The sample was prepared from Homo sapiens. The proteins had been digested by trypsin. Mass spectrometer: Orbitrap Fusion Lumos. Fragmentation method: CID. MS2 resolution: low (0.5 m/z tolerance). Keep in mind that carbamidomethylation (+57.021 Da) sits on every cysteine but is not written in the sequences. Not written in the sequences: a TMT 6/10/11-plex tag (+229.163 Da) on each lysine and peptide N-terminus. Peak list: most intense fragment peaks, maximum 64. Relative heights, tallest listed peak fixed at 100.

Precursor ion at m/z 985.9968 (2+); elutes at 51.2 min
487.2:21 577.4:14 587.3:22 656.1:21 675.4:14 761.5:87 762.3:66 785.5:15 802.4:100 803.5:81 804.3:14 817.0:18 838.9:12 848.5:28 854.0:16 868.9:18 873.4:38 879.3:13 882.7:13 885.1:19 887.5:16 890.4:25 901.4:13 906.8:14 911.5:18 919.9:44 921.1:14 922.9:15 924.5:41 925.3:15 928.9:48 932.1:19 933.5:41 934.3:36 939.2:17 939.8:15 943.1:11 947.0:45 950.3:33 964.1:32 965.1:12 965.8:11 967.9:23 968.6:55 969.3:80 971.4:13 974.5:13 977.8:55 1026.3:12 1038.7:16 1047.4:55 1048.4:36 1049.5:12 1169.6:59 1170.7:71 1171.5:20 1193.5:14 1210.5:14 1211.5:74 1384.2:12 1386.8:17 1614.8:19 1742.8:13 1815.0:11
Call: QEVTDMNYPSNKS (99%)
Modifications: only the fixed ones; Formula: C78[13C]8H137N19[15N]2O29S; Explained intensity: 28%; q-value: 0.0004; From protein: NAD-dependent protein deacetylase sirtuin-1 (SIRT1, Q96EB6); Neutral mass: 1969.979 Da; Order taken from the database: Q1-E2, V3-D5, P9-S10, N11-S13
Assigned peaks:
m/z 487.2: b2
m/z 577.4: y3
m/z 761.5: y5
m/z 785.5: b5-NH3
m/z 802.4: b5
m/z 924.5: y6
m/z 925.3: y6 iso1
m/z 933.5: b6
m/z 1038.7: y7
m/z 1047.4: b7
m/z 1048.4: b7 iso1
m/z 1169.6: y8
m/z 1193.5: b8-NH3
m/z 1210.5: b8